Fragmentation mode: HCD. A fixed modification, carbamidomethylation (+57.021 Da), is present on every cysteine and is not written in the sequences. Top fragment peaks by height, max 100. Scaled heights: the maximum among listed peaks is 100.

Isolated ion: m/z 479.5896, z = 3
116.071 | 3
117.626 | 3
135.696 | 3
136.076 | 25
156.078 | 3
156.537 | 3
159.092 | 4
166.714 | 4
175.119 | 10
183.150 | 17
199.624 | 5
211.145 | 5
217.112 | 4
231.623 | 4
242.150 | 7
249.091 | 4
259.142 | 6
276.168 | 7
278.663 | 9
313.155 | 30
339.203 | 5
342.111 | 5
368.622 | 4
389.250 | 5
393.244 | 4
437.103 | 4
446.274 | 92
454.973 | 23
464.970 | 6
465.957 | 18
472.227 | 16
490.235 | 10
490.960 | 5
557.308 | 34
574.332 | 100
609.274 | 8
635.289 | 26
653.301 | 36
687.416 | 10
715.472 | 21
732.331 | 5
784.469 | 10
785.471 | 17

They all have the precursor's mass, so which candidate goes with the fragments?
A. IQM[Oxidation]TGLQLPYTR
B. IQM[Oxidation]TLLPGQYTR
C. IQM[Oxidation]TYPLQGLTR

Select C (IQM[Oxidation]TYPLQGLTR).

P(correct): 99%
Fragment ions:
* 136.08 = imm Y
* 175.12 = y1
* 183.15 = int. PL-CO
* 211.15 = int. PL
* 242.15 = b2
* 249.09 = int. M[Oxidation]T
* 259.14 = y2-NH3
* 276.17 = y2
* 278.66 = y5-H2O(2+)
* 339.20 = int. PLQ
* 389.25 = y3
* 446.27 = y4
* 472.23 = b4-H2O
* 490.24 = b4
* 557.31 = y5-NH3
* 574.33 = y5
* 635.29 = b5-H2O
* 653.30 = b5
* 687.42 = y6
* 784.47 = y7